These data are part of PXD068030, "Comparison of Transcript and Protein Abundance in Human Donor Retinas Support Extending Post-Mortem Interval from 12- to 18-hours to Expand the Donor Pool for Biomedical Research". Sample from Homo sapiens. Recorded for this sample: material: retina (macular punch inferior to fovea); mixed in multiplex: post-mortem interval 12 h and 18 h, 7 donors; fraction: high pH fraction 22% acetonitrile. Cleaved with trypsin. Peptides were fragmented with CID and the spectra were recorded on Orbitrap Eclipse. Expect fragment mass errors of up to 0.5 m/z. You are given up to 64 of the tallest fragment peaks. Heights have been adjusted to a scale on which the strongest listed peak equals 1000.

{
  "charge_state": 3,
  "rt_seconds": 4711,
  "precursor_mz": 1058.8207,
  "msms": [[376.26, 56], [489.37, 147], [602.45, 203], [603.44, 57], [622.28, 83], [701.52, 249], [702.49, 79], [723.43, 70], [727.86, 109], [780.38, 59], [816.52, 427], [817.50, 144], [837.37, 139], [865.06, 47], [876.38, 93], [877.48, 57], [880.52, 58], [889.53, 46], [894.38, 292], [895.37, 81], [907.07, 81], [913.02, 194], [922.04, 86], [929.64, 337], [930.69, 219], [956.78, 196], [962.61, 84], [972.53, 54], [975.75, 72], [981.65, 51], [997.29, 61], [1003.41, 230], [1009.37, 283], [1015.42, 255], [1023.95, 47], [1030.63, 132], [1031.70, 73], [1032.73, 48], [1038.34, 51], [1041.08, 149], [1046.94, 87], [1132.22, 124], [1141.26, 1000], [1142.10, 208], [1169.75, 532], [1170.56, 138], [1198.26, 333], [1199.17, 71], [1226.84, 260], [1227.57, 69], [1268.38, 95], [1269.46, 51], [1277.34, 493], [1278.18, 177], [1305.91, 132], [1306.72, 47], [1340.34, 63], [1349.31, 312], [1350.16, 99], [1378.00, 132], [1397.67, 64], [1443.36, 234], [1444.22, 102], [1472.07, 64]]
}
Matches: {"[TMTpro]-EAESC[Carbamidomethyl]DC[Carbamidomethyl]LQGFQLTHSLGGGTGSGMGTL": "99%"}
Elemental formula: C124[13C]7H209N35[15N]2O48S3
Calculated monoisotopic mass: 3173.4388 Da
Error: +0.5 ppm
Explained intensity: 50%
Cleavages seen: 15 of 27
Measured neutral mass: 3173.440 Da
Peptide ends: one end was not made by the enzyme
Residues the ladder does not order: E1-S4, C5-Q9, F11-L13, S16-L17, G26-L28
Marked peaks:
  622.28 y(7)
  727.86 b(10)^2
  780.38 y(9)
  837.37 y(10)
  876.38 y(11)-H2O
  877.48 y(11)-H2O isotope
  880.52 y(19)-H2O^2
  889.53 y(19)^2
  894.38 y(11)
  895.37 y(11) isotope
  922.04 b(13)^2
  972.53 b(14)^2
  1041.08 b(15)^2
  1132.22 b(17)-H2O^2
  1141.26 b(17)^2
  1169.75 b(18)^2
  1198.26 b(19)^2
  1226.84 b(20)^2
  1227.57 y(24)^2
  1277.34 b(21)^2
  1305.91 b(22)^2
  1340.34 b(23)-H2O^2
  1349.31 b(23)^2
  1378.00 b(24)^2
  1397.67 b(9)
  1443.36 b(25)^2